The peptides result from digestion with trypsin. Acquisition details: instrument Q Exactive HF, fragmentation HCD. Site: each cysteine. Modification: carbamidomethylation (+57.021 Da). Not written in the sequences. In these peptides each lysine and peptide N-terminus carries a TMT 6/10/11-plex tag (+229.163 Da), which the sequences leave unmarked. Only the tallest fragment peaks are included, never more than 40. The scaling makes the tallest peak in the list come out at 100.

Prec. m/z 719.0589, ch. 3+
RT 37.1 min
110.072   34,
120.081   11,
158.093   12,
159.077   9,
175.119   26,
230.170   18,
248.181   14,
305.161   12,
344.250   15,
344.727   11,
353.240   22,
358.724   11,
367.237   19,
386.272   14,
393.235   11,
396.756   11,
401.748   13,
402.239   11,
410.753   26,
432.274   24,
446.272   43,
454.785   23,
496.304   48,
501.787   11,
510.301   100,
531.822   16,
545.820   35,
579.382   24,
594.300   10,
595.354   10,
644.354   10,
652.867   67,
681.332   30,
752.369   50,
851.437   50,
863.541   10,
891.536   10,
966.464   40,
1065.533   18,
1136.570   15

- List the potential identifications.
  RPLHSAQAVDVASASNFR (almost certain, 99%)

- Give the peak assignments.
  110.072 → Imm-H
120.081 → Imm-F
158.093 → y1-17
159.077 → SA internal
175.119 → y1
230.170 → cleaved tag
305.161 → y2-17
358.724 → b4-17(2+)
367.237 → b4(2+)
386.272 → b1
401.748 → b5-18(2+)
402.239 → b5-17(2+)
410.753 → b5(2+)
446.272 → b6(2+)
501.787 → b7-17(2+)
510.301 → b7(2+)
545.820 → b8(2+)
579.382 → b3-17
594.300 → y5
595.354 → b9(2+)
644.354 → b10-17(2+)
652.867 → b10(2+)
681.332 → y6
752.369 → y7
851.437 → y8
863.541 → a6
891.536 → b6
966.464 → y9
1065.533 → y10
1136.570 → y11

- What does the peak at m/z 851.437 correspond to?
  m/z: 851.437 | Ion: y8 | Description: the last 8 residues (VASASNFR), charge 1+

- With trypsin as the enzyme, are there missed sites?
  Missed sites: 0.

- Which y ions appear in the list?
  y1, y5, y6, y7, y8, y9, y10 and y11.

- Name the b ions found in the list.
  b1, b4, b5, b6, b7, b8, b9 and b10.